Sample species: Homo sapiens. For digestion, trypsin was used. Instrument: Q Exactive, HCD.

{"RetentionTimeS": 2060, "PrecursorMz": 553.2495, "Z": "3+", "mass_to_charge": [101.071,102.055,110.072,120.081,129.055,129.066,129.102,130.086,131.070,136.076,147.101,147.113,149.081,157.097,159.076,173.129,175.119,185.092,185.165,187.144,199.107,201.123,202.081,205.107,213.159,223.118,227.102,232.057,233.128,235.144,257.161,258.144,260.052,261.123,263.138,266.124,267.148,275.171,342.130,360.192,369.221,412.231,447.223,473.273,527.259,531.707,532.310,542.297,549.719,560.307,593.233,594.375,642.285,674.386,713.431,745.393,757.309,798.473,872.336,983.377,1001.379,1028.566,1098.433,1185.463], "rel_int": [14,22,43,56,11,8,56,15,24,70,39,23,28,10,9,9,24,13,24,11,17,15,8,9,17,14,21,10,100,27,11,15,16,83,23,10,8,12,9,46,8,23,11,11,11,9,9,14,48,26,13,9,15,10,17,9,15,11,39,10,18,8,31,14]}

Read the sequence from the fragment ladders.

At charge 3+, a precursor m/z of 553.2495 gives a neutral mass of 1656.727 Da.

y ladder, starting at 19.018 for water plus a proton, read from the C-terminus:
y1 147.113: +128.095 = K
y2 275.171: +128.058 = Q
y3 412.231: +137.060 = H
y4 527.259: +115.028 = D
y5 642.285: +115.026 = D
y6 757.309: +115.024 = D
y7 872.336: +115.027 = D
y8 1001.379: +129.043 = E
y9 1098.433: +97.054 = P
y10 1185.463: +87.030 = S
MH+ - last y ion: 472.27 = residues left unassigned

b-ion ladder, read starting at the N-terminus, from a single proton (1.007):
b2 261.123: +260.116 = perhaps L/I + M(+15.99), or P + Y (order unknown)
b3 360.192: +99.069 = V
b4 473.273: +113.081 = L/I
b5 560.307: +87.034 = S

Sequence with mass gaps: [260.116 Da]VLSPEDDDDHQK. Any L could be I.

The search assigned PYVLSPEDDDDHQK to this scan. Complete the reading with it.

The gap of 260.116 is PY, calculated 260.116.
Calculated mass 1656.727 Da; observed 1656.727 Da.

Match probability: 99%
Assignments: 101.07: imm Q, 102.06: imm E, 110.07: imm H, 129.10: y1-H2O, 130.09: y1-NH3, 136.08: imm Y, 147.11: y1, 157.10: int. SP-CO, 173.13: int. LS-CO, 185.09: int. SP, 185.17: int. VL-CO, 199.11: int. PE-CO, 201.12: int. LS, 213.16: int. VL, 227.10: int. PE, 233.13: a2, 235.14: int. YV-CO, 257.16: y2-H2O, 258.14: y2-NH3, 261.12: b2, 263.14: int. YV, 266.12: int. HQ, 275.17: y2, 342.13: int. PED, 360.19: b3, 412.23: y3, 473.27: b4, 527.26: y4, 532.31: a5, 542.30: b5-H2O, 549.72: y9++, 560.31: b5, 593.23: y10++, 642.29: y5, 757.31: y6, 872.34: y7, 983.38: y8-H2O, 1001.38: y8, 1098.43: y9, 1185.46: y10